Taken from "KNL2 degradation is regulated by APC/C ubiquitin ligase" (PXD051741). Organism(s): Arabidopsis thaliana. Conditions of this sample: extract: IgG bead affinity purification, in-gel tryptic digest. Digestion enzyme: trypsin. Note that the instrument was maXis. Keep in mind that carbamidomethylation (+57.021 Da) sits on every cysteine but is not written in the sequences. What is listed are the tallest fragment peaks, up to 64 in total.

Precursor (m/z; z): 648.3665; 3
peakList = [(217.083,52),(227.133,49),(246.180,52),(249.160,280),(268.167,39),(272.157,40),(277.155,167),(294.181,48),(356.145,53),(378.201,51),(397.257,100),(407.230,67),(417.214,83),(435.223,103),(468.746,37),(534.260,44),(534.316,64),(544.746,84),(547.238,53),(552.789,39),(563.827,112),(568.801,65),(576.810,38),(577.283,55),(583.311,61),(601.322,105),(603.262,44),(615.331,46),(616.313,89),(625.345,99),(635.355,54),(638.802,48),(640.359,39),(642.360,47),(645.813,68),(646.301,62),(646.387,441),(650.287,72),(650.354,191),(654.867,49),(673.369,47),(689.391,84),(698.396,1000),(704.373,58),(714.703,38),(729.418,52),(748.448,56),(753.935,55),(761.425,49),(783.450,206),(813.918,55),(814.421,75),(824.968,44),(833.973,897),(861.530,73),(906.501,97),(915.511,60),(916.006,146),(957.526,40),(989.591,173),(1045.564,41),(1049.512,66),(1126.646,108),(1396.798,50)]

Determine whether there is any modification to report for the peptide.
None to report.

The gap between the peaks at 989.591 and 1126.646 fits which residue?
The observed gap, 137.055, agrees with the residue mass of histidine (H), 137.059.

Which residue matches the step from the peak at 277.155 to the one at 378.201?
A difference of 101.046 is observed; it matches threonine (T), residue mass 101.048.

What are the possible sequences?
#1 IYTGIPTAHGALLTHHLK	99%

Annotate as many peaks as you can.
397.257	y3
534.316	y4
635.355	y5
748.448	y6
861.530	y7
989.591	y9
1126.646	y10
563.827	y10²⁺
698.396	y13²⁺
783.450	y15²⁺
833.973	y16²⁺
915.511	y17²⁺
277.155	b2
378.201	b3
435.223	b4
654.867	b13²⁺
689.391	y13-H2O²⁺
824.968	y16-H2O²⁺
906.501	y17-H2O²⁺
417.214	b4-H2O
468.746	b9-H2O²⁺
249.160	a2
407.230	a4
642.360	precursor-H2O³⁺
268.167	int. GIP

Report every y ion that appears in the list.
y3, y4, y5, y6, y7, y9, y10, y13, y15, y16 and y17.

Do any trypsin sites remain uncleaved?
No, none.

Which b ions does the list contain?
b2, b3, b4 and b13.